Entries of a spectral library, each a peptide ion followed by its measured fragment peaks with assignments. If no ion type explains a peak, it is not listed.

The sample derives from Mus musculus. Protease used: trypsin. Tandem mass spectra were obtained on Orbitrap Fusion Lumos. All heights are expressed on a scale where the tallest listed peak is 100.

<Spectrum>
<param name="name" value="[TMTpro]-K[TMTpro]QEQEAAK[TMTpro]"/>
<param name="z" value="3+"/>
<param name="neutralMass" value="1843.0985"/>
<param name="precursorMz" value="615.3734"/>
<masses>305.21 369.26 433.29 451.32 497.81 522.36 593.39 697.40 704.43 722.44 737.52 832.48 833.47 850.49 865.57 961.53 979.54 994.62 1089.58 1090.57 1107.59 1251.72 1393.79</masses>
<heights>76 21 22 97 32 81 75 25 8 48 20 11 17 39 11 9 28 9 10 14 42 100 8</heights>
<annotation>"cleaved tag" "b1^2+" "b2^2+" "y1" "b3^2+" "y2" "y3" "b7^2+" "y4-H2O" "y4" "b1" "y5-H2O" "y5-NH3" "y5" "b2" "y6-H2O" "y6" "b3" "y7-H2O" "y7-NH3" "y7" "b5" "b7"</annotation>
</Spectrum>
Estimated probability: 99%

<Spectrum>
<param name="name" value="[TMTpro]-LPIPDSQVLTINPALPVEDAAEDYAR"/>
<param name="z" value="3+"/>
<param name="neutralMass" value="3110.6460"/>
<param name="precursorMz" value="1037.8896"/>
<masses>112.09 136.08 141.10 158.09 169.10 169.13 175.12 187.14 197.13 212.10 213.09 215.14 216.10 228.13 246.16 258.11 282.11 282.18 283.14 300.12 305.21 316.11 326.17 329.18 390.30 409.22 418.30 428.18 441.20 512.24 515.35 524.24 527.24 600.44 628.43 795.36 840.51 909.53 910.39 927.54 928.55 1055.60 1154.67 1235.55 1348.64 1350.79 1516.72 1630.77</masses>
<heights>1 3 2 1 5 4 10 3 5 7 13 4 2 4 3 3 5 3 3 7 6 2 4 2 8 22 45 22 3 2 5 4 3 14 100 27 11 2 5 2 3 16 2 41 6 3 25 5</heights>
<annotation>"immonium R-NH3" "immonium Y" "PA-CO internal" "y1-NH3" "PA internal" "PV-CO internal" "y1" "LT-CO internal" "PV internal" "NP internal" "PD internal" "LT internal" "SQ internal" "QV internal" "y2" "DAA internal" "PDS-H2O internal" "PAL internal" "NPA internal" "PDS internal" "cleaved tag" "EDA internal" "IPD internal" "TIN internal" "a1" "y3" "b1" "PDSQ internal" "PVED internal" "PVEDA internal" "b2" "y4" "PDSQV internal" "a3" "b3" "y7" "b5" "b6-H2O" "y8" "b6" "b6 iso1" "b7" "b8" "y11" "y12" "b10-H2O" "y14" "y15"</annotation>
</Spectrum>
Estimated probability: 99%